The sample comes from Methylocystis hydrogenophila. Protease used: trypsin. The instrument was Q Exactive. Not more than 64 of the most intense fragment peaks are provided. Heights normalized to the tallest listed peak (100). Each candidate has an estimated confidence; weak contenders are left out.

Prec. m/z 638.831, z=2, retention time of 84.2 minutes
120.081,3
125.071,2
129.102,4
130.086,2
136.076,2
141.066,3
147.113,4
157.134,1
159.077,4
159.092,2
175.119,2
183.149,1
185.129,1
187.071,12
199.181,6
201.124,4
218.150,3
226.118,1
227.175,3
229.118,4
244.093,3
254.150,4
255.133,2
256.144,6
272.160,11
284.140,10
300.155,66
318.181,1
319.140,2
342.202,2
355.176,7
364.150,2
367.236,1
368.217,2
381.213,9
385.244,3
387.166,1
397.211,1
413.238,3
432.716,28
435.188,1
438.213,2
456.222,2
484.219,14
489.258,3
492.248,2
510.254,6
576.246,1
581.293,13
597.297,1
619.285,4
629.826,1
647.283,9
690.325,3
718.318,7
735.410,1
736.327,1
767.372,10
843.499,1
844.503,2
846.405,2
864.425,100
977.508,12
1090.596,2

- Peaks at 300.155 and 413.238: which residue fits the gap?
  Gap of 113.083 observed, consistent with residue mass 113.084 for leucine or isoleucine (L/I).

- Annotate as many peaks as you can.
  y(1) +K 147.11
y(2) +A 218.15
y(3) +Y 381.21
y(4) +E 510.25
y(5) +A 581.29
y(6) +W 767.37
y(7) +P 864.43
y(7)^2 432.72
y(8) +L 977.51
y(8)^2 489.26
y(9) +I 1090.60
b(2) +AD 187.07
b(3) +I 300.16
b(4) +L 413.24
y(1)-H2O 129.10
y(1)-NH3 130.09
y(2)-NH3 201.12
y(4)-H2O 492.25
a(2) 159.08
a(3) 272.16
a(4) 385.24
parent-H2O^2 629.83
int. IL-CO 199.18
int. IL 227.18
int. DI 229.12
int. PW-CO 256.14
int. PW 284.14
int. DIL 342.20
int. PWA 355.18
int. AEY 364.15
int. WAE 387.17
int. AEYA 435.19
int. PWAE 484.22
int. PWAEY 647.28
int. PWAEYA 718.32
imm. Y 136.08
imm. W 159.09

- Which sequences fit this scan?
  ADILPWAEYAK (99%)

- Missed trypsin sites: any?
  No.

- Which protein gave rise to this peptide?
  DUF3501 family protein (F7D13_15800, A0ABX6ELH6, Methylocystis rosea), residues 10 to 20 (other genes whose proteins hold it: 1).

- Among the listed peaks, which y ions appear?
  y1, y2, y3, y4, y5, y6, y7, y8 and y9.